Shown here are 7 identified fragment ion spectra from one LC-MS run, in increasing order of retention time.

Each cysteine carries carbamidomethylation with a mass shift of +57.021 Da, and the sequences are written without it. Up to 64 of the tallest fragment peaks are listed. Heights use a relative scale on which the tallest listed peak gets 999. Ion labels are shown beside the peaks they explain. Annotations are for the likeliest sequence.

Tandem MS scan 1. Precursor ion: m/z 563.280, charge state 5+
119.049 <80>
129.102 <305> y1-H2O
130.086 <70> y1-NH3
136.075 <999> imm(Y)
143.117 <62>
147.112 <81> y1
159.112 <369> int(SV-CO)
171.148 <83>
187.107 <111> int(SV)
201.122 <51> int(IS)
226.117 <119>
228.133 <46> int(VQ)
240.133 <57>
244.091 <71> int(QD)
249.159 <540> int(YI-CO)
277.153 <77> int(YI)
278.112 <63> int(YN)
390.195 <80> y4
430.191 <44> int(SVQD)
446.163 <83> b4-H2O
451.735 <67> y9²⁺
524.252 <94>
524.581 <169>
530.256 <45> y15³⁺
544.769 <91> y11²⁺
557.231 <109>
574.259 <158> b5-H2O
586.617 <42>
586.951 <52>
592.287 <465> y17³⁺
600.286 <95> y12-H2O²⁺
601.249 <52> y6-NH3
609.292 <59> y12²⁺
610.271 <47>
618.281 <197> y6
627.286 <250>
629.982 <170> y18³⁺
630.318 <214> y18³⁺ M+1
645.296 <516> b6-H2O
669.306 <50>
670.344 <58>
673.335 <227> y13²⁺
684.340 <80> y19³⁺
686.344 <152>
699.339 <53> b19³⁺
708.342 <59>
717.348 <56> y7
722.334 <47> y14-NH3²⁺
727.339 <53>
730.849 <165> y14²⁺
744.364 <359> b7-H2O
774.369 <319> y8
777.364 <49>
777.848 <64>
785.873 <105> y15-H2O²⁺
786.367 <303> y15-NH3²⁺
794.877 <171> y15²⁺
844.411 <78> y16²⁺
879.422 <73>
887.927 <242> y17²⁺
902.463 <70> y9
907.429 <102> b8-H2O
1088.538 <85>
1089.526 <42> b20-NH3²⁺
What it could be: {"EGYNKAVYISVQDKEGEKGVNNGGEK": 0.99}
Modifications: none
Monoisotopic mass: 2811.3675 Da
Intensity explained: 81%

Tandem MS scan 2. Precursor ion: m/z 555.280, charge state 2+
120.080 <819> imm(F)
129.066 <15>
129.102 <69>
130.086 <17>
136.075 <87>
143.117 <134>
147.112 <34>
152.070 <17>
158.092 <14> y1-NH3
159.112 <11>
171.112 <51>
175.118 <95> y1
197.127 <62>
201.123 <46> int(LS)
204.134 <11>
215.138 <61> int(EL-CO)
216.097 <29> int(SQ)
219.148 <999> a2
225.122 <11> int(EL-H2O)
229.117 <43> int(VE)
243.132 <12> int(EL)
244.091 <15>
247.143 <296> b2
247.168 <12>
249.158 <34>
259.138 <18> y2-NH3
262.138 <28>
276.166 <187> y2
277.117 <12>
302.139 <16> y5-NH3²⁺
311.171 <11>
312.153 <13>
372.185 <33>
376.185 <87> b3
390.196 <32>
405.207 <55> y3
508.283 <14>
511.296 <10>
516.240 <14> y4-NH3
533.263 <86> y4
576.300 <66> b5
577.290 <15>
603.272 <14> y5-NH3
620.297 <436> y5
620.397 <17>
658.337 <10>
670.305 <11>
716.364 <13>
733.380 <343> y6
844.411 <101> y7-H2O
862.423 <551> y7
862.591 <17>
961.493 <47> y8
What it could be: {"FVELSQETR at M+1": 0.90}
Modifications: none
Monoisotopic mass: 1107.5560 Da
Intensity explained: 85%

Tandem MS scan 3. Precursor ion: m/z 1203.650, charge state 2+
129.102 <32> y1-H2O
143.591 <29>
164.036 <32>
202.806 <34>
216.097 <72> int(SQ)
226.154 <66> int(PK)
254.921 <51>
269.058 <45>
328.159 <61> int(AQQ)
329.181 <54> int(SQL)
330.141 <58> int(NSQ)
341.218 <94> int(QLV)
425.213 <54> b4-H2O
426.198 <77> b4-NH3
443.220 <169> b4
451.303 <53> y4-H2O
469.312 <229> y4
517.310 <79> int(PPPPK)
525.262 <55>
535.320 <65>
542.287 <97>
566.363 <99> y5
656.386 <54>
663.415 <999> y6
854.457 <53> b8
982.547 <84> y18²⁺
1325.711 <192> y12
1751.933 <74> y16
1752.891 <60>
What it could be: {"INSQLVAQQVAQQYATPPPPKK": 0.90}
Modifications: none
Monoisotopic mass: 2405.3067 Da
Intensity explained: 83%

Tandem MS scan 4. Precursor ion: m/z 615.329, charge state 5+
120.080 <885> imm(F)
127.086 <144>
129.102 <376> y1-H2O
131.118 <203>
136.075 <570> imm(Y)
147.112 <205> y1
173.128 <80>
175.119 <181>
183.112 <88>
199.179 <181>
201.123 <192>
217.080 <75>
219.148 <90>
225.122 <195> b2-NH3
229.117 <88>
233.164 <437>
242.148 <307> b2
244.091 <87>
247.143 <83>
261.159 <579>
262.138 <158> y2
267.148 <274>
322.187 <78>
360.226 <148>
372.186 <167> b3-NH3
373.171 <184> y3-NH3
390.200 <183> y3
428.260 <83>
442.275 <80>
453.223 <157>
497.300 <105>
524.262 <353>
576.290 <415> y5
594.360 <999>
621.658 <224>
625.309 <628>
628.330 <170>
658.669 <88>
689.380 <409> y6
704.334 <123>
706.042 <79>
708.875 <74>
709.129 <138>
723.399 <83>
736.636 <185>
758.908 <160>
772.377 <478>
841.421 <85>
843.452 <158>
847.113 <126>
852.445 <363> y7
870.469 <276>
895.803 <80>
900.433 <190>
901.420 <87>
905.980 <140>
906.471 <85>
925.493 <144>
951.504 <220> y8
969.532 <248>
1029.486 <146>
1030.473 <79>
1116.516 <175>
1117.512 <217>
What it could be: {"IQFFAIEIARNREGYNKAVYISVQDK": 0.90}
Modifications: none
Monoisotopic mass: 3071.6193 Da
Intensity explained: 33%

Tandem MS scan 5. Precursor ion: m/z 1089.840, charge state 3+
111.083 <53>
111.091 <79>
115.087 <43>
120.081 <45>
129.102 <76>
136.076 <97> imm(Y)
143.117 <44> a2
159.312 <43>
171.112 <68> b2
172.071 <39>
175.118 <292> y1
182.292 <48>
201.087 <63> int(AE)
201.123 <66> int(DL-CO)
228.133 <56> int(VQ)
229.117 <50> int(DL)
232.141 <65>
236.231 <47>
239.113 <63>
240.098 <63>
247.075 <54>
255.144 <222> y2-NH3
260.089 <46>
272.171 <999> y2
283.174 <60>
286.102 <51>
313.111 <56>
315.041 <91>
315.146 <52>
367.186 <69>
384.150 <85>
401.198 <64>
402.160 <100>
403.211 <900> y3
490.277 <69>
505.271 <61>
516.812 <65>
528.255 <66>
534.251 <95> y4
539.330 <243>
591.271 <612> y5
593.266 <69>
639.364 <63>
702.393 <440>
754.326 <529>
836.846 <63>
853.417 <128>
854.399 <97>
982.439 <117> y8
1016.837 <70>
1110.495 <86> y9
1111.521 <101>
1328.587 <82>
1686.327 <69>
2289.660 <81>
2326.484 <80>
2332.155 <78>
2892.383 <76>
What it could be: {"VAEDLESEGLMAEEVQAVQQQEVYGMMPR at M+1": 0.90}
Modifications: none
Monoisotopic mass: 3265.4941 Da
Intensity explained: 49%

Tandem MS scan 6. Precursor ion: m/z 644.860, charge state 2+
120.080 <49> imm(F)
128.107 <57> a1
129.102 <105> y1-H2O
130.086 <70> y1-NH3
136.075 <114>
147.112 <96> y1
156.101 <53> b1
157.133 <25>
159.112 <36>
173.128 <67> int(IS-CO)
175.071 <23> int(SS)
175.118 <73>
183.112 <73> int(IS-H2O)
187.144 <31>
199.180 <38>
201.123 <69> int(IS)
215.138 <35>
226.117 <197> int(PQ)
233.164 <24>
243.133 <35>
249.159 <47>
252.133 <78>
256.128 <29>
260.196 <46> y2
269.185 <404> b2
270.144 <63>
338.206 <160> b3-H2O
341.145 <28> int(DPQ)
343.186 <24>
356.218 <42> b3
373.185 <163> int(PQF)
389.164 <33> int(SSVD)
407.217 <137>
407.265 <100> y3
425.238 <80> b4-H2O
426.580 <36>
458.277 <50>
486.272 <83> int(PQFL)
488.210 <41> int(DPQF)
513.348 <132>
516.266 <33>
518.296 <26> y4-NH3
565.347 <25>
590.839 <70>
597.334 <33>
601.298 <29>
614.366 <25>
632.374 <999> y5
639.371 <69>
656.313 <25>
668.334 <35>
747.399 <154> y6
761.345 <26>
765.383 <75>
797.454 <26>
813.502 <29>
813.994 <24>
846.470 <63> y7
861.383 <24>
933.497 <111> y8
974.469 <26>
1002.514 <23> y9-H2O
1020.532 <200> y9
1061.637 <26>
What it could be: {"[+42.0106]-LISSVDPQFLK": 0.99}
Modifications: acetylation on the N-terminus
Monoisotopic mass: 1287.7075 Da
Intensity explained: 69%

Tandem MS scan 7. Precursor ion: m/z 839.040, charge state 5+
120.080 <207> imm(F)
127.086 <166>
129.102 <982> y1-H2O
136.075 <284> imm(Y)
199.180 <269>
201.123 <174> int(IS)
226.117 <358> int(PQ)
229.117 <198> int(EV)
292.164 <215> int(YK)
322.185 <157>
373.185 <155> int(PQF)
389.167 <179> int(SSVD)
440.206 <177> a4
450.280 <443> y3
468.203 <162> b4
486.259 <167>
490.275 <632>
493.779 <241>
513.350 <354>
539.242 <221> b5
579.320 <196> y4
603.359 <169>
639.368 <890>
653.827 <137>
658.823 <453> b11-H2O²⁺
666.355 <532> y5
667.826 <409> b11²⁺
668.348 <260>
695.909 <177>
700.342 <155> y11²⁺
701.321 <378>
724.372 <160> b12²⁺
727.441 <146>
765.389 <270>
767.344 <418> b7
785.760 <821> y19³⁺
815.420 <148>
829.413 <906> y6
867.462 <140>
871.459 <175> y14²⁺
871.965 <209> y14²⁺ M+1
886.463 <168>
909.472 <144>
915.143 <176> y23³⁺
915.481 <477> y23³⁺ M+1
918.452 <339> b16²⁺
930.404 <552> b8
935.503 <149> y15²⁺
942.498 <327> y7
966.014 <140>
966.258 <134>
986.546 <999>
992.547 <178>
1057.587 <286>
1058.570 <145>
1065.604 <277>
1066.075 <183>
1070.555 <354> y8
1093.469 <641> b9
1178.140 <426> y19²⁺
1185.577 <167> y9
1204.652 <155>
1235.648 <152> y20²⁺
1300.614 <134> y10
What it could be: {"AMQHAEVYYKLISSVDPQFLKLTKVDDQIYSEFRK at M+1": 0.90}
Modifications: none
Monoisotopic mass: 4189.1558 Da
Intensity explained: 62%

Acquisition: The origin of the sample is Homo sapiens. The protein sample was treated with trypsin for digestion. The data were collected using HCD fragmentation.